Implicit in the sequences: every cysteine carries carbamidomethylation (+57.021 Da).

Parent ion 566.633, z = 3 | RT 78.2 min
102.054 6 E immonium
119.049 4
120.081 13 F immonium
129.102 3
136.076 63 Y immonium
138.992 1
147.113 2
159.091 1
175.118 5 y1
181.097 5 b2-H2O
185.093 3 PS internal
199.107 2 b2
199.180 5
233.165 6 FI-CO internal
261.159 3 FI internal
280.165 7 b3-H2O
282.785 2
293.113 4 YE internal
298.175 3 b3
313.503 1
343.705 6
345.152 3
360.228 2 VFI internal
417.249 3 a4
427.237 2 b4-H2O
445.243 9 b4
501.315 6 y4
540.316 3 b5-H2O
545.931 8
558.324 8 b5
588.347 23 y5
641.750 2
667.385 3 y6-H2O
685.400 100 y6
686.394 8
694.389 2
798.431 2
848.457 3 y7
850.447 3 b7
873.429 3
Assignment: PTVFIYEYPSLNVR
Posterior probability: 99%
Mods: none | Molecular formula: C81H120N18O22 | Intensity explained: 84% | Backbone bonds with an ion: 9 of 13 | Protein: AT05261p (CG31652, Q58CJ1) | Residues the ladder does not order: P1-T2, Y6-E7, L11-V13

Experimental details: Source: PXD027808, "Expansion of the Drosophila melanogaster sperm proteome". The analysed material came from Drosophila melanogaster. Experimental condition: strain: w1118; material: sperm from seminal vesicles; time: 7 days old; medium: cornmeal medium. The proteins underwent trypsin digestion. The instrument in this experiment was Q Exactive.